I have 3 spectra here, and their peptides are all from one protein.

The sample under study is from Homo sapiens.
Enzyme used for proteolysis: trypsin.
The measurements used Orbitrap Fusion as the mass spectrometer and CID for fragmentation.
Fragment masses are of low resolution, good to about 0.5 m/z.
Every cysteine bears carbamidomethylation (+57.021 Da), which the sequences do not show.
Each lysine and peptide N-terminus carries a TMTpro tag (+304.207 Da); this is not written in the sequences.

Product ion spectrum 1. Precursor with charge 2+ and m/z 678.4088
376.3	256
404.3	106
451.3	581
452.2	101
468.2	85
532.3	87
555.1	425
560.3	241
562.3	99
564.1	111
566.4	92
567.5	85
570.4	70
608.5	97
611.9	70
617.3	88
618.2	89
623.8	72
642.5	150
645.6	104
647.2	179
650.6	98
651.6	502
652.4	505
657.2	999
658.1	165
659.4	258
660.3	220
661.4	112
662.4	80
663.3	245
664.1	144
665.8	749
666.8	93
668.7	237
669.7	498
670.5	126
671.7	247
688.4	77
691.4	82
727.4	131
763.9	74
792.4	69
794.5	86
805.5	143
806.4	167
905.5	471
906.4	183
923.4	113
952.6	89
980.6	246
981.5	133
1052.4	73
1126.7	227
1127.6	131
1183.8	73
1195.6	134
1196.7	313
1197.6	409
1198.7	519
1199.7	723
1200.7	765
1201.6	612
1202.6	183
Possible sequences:
1) AGEETLK [firm, 99%]
Assigned peaks: 451.3 y1, 669.7 precursor-H2O^2+, 905.5 b6, 376.3 b1, 980.6 y6, 906.4 b6 iso1, 981.5 y6 iso1, 923.4 y5, 452.2 y1 iso1, 562.3 b3, 794.5 y4, 691.4 b4, 792.4 b5

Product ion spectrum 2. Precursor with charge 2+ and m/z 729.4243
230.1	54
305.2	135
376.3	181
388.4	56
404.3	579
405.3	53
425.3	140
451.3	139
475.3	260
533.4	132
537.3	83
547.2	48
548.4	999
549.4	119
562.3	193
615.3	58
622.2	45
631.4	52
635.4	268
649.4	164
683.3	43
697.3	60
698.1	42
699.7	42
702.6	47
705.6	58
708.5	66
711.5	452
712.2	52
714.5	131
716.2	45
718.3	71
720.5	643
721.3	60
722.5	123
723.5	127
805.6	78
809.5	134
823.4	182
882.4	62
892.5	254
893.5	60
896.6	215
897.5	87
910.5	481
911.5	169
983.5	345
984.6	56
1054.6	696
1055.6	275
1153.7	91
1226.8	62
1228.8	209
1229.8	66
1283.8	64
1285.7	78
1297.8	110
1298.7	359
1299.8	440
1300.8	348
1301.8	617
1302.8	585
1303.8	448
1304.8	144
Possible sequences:
1) VASSSSSPK [firm, 99%]
Assigned peaks: 548.4 y2, 1054.6 y8, 720.5 precursor-H2O^2+, 404.3 b1, 910.5 b7, 983.5 y7, 1055.6 y8 iso1, 635.4 y3, 475.3 b2, 892.5 b7-H2O, 896.6 y6, 562.3 b3, 823.4 b6, 376.3 a1, 911.5 b7 iso1, 649.4 b4, 451.3 y1, 809.5 y5, 722.5 y4, 549.4 y2 iso1, 897.5 y6 iso1, 718.3 b5-H2O, 708.5 a5, 984.6 y7 iso1, 631.4 b4-H2O

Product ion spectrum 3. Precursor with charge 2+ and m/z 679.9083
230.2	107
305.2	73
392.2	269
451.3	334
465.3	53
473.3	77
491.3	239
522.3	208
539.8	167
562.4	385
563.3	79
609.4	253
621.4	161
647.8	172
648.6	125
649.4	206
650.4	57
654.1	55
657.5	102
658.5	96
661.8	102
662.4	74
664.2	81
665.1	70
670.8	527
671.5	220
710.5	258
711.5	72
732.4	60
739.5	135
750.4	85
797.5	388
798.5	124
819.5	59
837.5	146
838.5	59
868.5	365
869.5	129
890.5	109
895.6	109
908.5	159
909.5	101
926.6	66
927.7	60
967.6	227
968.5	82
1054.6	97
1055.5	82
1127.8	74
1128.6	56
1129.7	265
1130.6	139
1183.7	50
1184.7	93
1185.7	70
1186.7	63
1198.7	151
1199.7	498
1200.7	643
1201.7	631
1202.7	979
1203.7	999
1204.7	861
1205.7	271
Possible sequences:
1) SVASTSAK [firm, 99%]
Assigned peaks: 670.8 precursor-H2O^2+, 797.5 y5, 562.4 b3, 868.5 y6, 451.3 y1, 392.2 b1, 710.5 y4, 609.4 y3, 491.3 b2, 967.6 y7, 522.3 y2, 649.4 b4, 621.4 a4, 908.5 b7, 837.5 b6, 869.5 y6 iso1, 798.5 y5 iso1, 890.5 b7-H2O, 909.5 b7 iso1, 750.4 b5, 968.5 y7 iso1, 563.3 b3 iso1, 473.3 b2-H2O, 711.5 y4 iso1, 732.4 b5-H2O, 819.5 b6-H2O, 838.5 b6 iso1, 650.4 b4 iso1

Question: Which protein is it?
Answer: Probable JmjC domain-containing histone demethylation protein 2C (JMJD1C, Q15652).